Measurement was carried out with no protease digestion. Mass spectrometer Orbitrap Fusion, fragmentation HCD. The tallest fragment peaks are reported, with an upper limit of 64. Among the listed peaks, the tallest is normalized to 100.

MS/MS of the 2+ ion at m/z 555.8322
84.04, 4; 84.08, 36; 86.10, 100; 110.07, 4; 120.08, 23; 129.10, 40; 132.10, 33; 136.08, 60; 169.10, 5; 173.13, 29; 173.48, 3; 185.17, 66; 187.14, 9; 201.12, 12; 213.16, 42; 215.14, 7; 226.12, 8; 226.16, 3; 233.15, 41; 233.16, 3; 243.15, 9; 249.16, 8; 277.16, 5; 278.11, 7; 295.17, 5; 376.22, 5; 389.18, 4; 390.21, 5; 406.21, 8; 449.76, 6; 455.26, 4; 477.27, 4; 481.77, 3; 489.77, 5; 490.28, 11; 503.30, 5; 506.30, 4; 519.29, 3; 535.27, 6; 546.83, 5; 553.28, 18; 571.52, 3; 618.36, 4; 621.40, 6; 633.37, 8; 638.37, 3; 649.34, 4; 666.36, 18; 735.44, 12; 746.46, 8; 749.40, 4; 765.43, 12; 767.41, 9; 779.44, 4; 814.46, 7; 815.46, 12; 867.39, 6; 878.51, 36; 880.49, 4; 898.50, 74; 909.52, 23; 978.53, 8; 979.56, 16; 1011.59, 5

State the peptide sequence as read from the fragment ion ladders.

Neutral precursor mass: 1109.650 Da, from m/z 555.8322 at charge 2+.

In the y series, reading runs from the C-terminus and begins at water plus a proton (19.018):
y1 132.10: +113.08 = L/I
y2 233.15: +101.05 = T
y(n) 621.40: +388.25 = a stretch of undetermined residues
y(n) 735.44: +114.04 = N
y(n) 898.50: +163.06 = Y
y(n) 1011.59: +113.09 = L/I
Last y ion to MH+: 99.07 = V

b ions, from the N-terminus, starting at a proton (1.007):
b2 213.16: +212.15 = a gap that fits L/I + V (order open)
b3 376.22: +163.06 = Y
b5 618.36: +242.14 = a gap that fits E + L/I, or K + N (order open)
b6 765.43: +147.07 = F
b7 878.51: +113.08 = L/I
b8 979.56: +101.05 = T
Gap between the last b ion and the whole peptide (MH+, less water): 113.09 = L/I

Across the two ladders, b 618.36 to the complement of y 621.40: 128.10 = K

Peptide matched to the spectrum: VLYNKFITL, computed mass 1109.648 Da. The steps do not tell L from I, so the letters chosen there are not shown by the ladders.

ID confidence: 99%
Peak annotations:
ion	m/z
imm(K-NH3)	84.08
imm(L/I)	86.10
imm(F)	120.08
y1	132.10
imm(Y)	136.08
a2	185.17
b2	213.16
y2-H2O	215.14
y2	233.15
internal NK	243.15
internal LY-CO	249.16
internal LY	277.16
internal YN	278.11
b3	376.22
internal NKF	390.21
internal YNK	406.21
y7²⁺	449.76
b8-NH3²⁺	481.77
b8²⁺	490.28
internal NKFI	503.30
y8²⁺	506.30
internal LYNK	519.29
precursor-H2O²⁺	546.83
internal YNKF	553.28
b5	618.36
y5	621.40
y6	735.44
b6	765.43
b7	878.51
y7-H2O	880.49
y7	898.50
b8	979.56
y8	1011.59